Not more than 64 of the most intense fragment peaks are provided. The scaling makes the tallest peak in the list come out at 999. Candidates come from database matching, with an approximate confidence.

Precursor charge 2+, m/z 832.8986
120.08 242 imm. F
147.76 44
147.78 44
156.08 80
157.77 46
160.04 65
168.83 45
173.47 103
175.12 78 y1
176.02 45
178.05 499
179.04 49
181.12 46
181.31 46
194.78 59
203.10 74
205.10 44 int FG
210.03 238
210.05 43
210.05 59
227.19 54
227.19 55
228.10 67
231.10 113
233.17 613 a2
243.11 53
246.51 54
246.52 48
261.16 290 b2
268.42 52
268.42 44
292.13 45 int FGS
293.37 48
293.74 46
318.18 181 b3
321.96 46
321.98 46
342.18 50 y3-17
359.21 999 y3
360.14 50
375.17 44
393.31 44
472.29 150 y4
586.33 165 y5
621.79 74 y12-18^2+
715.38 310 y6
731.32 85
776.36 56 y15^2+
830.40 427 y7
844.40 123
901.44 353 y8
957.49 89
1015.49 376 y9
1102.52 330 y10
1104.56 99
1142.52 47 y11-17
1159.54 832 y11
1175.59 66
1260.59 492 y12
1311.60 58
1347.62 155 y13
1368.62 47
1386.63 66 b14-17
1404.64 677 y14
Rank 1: LFGSTGSNADENLPSR
Assignment confidence: 0.99
PTMs: none
Elemental formula: C69H109N21O27
Error: +1.5 ppm
Intensity explained: 70%
Measured neutral mass: 1663.783 Da
Residues whose order the peaks leave open: P14-S15

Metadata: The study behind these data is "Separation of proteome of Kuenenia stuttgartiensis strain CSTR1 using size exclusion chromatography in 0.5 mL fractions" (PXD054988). Species sampled: Candidatus Kuenenia stuttgartensis. Conditions of this sample: run type: fraction series; strain: CSTR1; material: cell extract; extract: size exclusion fraction F4 (0.5 mL); fraction: F4. Digestion of the proteins employed trypsin. Run on Orbitrap Fusion, fragmented with HCD.